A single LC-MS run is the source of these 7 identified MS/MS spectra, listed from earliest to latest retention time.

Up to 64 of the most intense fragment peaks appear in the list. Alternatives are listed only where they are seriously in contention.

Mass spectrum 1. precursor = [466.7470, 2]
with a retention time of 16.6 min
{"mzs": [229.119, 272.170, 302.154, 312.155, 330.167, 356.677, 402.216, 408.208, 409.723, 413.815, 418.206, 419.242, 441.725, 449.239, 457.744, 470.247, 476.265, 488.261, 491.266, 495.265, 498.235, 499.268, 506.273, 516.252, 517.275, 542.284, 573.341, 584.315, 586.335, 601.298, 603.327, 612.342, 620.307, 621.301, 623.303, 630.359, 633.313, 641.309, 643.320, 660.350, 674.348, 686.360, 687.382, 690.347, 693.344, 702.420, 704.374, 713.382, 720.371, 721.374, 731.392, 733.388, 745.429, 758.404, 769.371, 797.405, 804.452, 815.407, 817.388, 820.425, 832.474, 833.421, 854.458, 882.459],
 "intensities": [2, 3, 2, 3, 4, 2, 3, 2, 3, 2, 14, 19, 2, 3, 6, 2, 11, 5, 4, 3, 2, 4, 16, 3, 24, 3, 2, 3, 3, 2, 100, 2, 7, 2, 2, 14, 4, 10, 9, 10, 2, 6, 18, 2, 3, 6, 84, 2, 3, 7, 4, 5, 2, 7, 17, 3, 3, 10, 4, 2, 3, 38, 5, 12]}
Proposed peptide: VETPSPFR
Est. probability: 99%
Modified residues: none; Elemental formula: C42H65N11O13; Intensity explained: 53%
What each peak is: 419.242 is y3, 506.273 is y4, 603.327 is y5, 704.374 is y6, 833.421 is y7, 229.119 is b2, 330.167 is b3, 402.216 is y3-NH3, 488.261 is y4-H2O, 686.360 is y6-H2O, 815.407 is y7-H2O, 408.208 is y7-H2O++, 312.155 is b3-H2O, 457.744 is parent-H2O++
Probable co-eluting peptide: HVGLSM[+15.9949]AGLVADGR/3 at m/z 466.91, with 418.206 is y4, 517.275 is y5, 630.359 is y6, 641.309 is b6, 687.382 is y7, 769.371 is b8, 882.459 is b9

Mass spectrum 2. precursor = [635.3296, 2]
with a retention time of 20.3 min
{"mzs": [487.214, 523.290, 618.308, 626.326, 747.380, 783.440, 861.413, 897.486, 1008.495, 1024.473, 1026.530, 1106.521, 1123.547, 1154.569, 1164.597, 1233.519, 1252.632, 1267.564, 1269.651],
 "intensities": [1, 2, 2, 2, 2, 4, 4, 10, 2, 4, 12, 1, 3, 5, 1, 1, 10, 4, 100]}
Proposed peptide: DKENFINYVK
Est. probability: 99%
Modified residues: none; Elemental formula: C58H88N14O18; Intensity explained: 85%
What each peak is: 523.290 is y4, 783.440 is y6, 897.486 is y7, 1026.530 is y8, 487.214 is b4, 861.413 is b7, 1024.473 is b8, 1123.547 is b9, 1106.521 is b9-NH3, 626.326 is parent-H2O++, 1269.651 is parent

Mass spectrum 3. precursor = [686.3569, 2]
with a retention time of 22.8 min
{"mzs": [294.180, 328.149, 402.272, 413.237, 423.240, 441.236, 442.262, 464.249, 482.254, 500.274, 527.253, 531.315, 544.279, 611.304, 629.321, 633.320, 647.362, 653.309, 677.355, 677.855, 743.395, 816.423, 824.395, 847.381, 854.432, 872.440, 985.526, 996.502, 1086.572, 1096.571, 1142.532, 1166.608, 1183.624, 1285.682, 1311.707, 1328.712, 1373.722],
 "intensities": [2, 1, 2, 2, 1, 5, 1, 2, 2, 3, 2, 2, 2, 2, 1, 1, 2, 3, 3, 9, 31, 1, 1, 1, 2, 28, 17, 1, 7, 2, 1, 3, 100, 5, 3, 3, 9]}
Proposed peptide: STPTLEPDELAAK
Est. probability: 99%
Modified residues: none; Elemental formula: C59H98N14O23; Intensity explained: 79%
What each peak is: 402.272 is y4, 531.315 is y5, 743.395 is y7, 872.440 is y8, 985.526 is y9, 1086.572 is y10, 1183.624 is y11, 500.274 is b5, 629.321 is b6, 854.432 is y8-H2O, 1166.608 is y11-NH3, 611.304 is b6-H2O, 677.355 is parent-H2O++, 441.236 is int(PTLE)

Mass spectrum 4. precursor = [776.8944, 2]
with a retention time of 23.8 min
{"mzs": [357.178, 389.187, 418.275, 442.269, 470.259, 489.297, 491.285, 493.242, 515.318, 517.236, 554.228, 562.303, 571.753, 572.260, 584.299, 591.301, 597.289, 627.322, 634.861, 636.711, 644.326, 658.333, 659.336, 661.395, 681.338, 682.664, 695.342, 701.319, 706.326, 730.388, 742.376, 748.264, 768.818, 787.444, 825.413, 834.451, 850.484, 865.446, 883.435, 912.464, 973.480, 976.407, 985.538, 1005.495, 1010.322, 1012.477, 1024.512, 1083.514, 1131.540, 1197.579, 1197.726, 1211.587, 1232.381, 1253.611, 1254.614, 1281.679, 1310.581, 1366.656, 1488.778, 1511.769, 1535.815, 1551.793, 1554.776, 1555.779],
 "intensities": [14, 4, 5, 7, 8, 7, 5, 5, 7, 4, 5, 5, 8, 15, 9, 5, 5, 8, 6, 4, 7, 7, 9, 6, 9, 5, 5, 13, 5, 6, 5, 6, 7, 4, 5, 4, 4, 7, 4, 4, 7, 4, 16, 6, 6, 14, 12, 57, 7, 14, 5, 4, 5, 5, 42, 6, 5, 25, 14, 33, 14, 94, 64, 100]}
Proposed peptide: ADIGIAM[+15.9949]GIM[+15.9949]GSAVSK
Est. probability: 90%
Modified residues: oxidation on M7 and oxidation on M10; Elemental formula: C64H113N17O23S2; Intensity explained: 16%
What each peak is: 491.285 is y5, 695.342 is y7, 865.446 is y9, 1012.477 is y10, 1083.514 is y11, 1253.611 is y13, 627.322 is y13++, 357.178 is b4, 470.259 is b5, 442.269 is a5

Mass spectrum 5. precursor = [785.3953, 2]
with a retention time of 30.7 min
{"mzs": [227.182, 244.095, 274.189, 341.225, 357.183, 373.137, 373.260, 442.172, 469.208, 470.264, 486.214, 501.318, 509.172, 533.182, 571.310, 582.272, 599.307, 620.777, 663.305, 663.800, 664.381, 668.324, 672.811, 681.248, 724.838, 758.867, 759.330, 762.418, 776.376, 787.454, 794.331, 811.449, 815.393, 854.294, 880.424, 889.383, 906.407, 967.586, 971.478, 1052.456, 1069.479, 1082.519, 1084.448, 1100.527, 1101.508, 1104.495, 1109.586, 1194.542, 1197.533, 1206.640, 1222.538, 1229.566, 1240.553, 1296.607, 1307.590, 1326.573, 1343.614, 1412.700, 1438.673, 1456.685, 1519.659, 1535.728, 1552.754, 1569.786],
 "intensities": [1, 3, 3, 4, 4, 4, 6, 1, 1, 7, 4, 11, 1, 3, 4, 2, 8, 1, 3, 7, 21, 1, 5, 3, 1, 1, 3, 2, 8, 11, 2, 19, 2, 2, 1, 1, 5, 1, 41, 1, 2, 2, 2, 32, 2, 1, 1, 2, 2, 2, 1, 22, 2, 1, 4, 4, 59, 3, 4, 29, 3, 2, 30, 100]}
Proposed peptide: ILNEEC[+57.0215]FYQVVR
Est. probability: 99%
Modified residues: carbamidomethylation on C6; Elemental formula: C70H108N18O21S; Intensity explained: 78%
What each peak is: 274.189 is y2, 373.260 is y3, 501.318 is y4, 664.381 is y5, 811.449 is y6, 971.478 is y7, 1100.527 is y8, 1229.566 is y9, 1343.614 is y10, 1456.685 is y11, 341.225 is b3, 470.264 is b4, 599.307 is b5, 759.330 is b6, 906.407 is b7, 1069.479 is b8, 1197.533 is b9, 1296.607 is b10, 1082.519 is y8-H2O, 1326.573 is y10-NH3, 663.305 is y10-H2O++, 663.800 is y10-NH3++, 1438.673 is y11-H2O, 582.272 is b5-NH3, 889.383 is b7-NH3, 1052.456 is b8-NH3, 571.310 is a5, 1569.786 is parent, 244.095 is int(NE), 373.137 is int(NEE)

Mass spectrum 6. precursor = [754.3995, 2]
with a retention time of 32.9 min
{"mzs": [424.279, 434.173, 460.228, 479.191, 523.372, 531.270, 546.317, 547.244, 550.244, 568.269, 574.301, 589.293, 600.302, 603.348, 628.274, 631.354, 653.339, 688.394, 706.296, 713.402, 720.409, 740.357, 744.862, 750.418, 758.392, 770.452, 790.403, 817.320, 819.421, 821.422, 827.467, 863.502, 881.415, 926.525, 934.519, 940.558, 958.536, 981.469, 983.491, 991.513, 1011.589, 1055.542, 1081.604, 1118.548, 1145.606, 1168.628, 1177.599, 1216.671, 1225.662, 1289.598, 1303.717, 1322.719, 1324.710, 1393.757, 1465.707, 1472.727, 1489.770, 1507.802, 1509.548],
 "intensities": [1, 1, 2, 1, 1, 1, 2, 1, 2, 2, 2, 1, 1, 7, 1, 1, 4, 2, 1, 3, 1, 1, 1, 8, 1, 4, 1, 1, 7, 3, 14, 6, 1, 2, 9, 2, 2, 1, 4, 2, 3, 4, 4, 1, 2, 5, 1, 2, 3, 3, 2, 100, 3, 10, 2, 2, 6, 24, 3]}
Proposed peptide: NAPGSFALFGGSALAK
Est. probability: 99%
Modified residues: none; Elemental formula: C69H106N18O20; Intensity explained: 60%
What each peak is: 546.317 is y6, 603.348 is y7, 750.418 is y8, 863.502 is y9, 1081.604 is y11, 1168.628 is y12, 1225.662 is y13, 1322.719 is y14, 1393.757 is y15, 758.392 is b8, 653.339 is y14-NH3++, 628.274 is b7-NH3, 1507.802 is parent

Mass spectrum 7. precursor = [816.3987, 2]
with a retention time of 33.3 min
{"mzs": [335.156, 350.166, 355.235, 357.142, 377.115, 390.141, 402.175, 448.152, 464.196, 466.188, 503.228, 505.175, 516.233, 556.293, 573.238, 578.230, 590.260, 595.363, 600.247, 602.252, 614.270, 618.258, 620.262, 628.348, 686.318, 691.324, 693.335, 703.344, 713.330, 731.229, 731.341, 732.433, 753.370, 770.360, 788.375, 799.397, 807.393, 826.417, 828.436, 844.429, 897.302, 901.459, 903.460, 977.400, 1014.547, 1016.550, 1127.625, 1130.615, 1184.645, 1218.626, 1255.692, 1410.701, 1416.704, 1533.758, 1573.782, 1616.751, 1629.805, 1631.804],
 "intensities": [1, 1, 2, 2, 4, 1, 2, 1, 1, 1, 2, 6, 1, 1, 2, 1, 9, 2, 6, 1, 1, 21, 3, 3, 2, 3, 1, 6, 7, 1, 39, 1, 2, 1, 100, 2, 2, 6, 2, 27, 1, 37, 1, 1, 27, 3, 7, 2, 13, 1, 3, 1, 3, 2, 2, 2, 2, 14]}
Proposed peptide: DTC[+57.0215]AGLLIPLNEC[+57.0215]R
Est. probability: 99%
Modified residues: carbamidomethylation on C3 and carbamidomethylation on C13; Elemental formula: C67H114N20O23S2; Intensity explained: 87%
What each peak is: 335.156 is y2, 464.196 is y3, 578.230 is y4, 691.324 is y5, 788.375 is y6, 901.459 is y7, 1014.547 is y8, 1127.625 is y9, 1184.645 is y10, 1255.692 is y11, 628.348 is y11++, 377.115 is b3, 448.152 is b4, 505.175 is b5, 618.258 is b6, 731.341 is b7, 844.429 is b8, 770.360 is y6-H2O, 600.247 is b6-H2O, 713.330 is b7-H2O, 826.417 is b8-H2O, 590.260 is a6, 703.344 is a7, 807.393 is parent-H2O++, 1631.804 is parent, 355.235 is int(AGLL)

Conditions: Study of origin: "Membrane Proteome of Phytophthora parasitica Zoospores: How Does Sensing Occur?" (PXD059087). Taxonomy: Phytophthora nicotianae. Recorded for this sample: material: zoospore flagella membrane fraction; time: zoospore stage; medium: V8 liquid medium, then 2% water agar for 7 days, zoospores released in water; extract: membrane-enriched (Mem-PER), SDS-PAGE gel band in-gel tryptic digest. The sample was digested using trypsin. Data acquired on timsTOF Pro.